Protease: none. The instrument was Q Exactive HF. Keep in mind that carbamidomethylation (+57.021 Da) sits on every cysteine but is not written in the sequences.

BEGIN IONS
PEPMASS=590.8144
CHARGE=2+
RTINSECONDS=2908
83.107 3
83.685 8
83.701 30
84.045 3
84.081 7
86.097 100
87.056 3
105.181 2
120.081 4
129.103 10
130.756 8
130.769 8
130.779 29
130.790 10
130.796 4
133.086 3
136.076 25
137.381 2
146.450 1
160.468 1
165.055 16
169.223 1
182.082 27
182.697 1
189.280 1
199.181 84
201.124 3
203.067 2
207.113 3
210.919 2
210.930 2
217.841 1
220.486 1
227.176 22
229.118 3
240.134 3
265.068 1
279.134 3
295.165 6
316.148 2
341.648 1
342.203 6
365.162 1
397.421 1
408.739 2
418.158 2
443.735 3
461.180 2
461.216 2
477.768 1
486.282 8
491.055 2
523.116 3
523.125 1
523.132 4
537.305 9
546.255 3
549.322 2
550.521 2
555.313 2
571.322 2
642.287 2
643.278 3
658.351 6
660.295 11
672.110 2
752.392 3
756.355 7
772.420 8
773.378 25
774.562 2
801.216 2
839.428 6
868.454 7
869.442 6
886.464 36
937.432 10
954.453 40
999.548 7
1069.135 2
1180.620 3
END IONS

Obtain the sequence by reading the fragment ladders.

The precursor has m/z 590.8144 and charge 2+, which gives a neutral mass of 1179.614 Da.

The y series goes from the C-terminus, and its starting value is water plus a proton (19.018):
y1 182.082: +163.064 = Y
y2 295.165: +113.083 = L/I
y4 537.305: +242.140 = maybe E + L/I, or K + N; order not shown
y6 752.392: +215.087 = maybe N + T, or Q + S; order not shown
y7 839.428: +87.036 = S
y8 954.453: +115.025 = D
Step from the final y ion to the whole peptide (MH+): 226.17 = a mass that would fit L/I + L/I

b series, reading in from the N-terminus, initial value a proton (1.007):
b2 227.176: +226.169 = a mass that would fit L/I + L/I
b3 342.203: +115.027 = D
b? 772.420: +430.217 = residues left unassigned
b? 886.464: +114.044 = N
b? 999.548: +113.084 = L/I
Remaining mass between the last b ion and MH+ - H2O: 163.06 = Y

From b 772.420, y 537.305 and the neutral mass: 128.10 = K

Together the steps give (226.169 Da)DS(215.087 Da)KNLY, with each open stretch written as its mass. Any L could be I.

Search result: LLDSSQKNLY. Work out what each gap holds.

The gap of 226.169 is LL, calculated 226.168.
The gap of 215.087 is SQ, calculated 215.091.
The whole peptide comes to 1179.614 Da, against 1179.614 measured.

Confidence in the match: near certain
Peak annotations:
- 84.05: immonium Q-NH3
- 84.08: immonium K-NH3
- 86.10: immonium L/I
- 87.06: immonium N
- 136.08: immonium Y
- 182.08: y1
- 199.18: a2
- 201.12: int LD-CO
- 203.07: int DS
- 227.18: b2
- 229.12: int LD
- 295.17: y2
- 316.15: int LDS
- 342.20: b3
- 418.16: int DSSQ
- 443.74: b8++
- 537.31: y4
- 752.39: y6
- 772.42: b7
- 839.43: y7
- 868.45: b8-H2O
- 869.44: b8-NH3
- 886.46: b8
- 937.43: y8-NH3
- 954.45: y8
- 999.55: b9
- 1180.62: p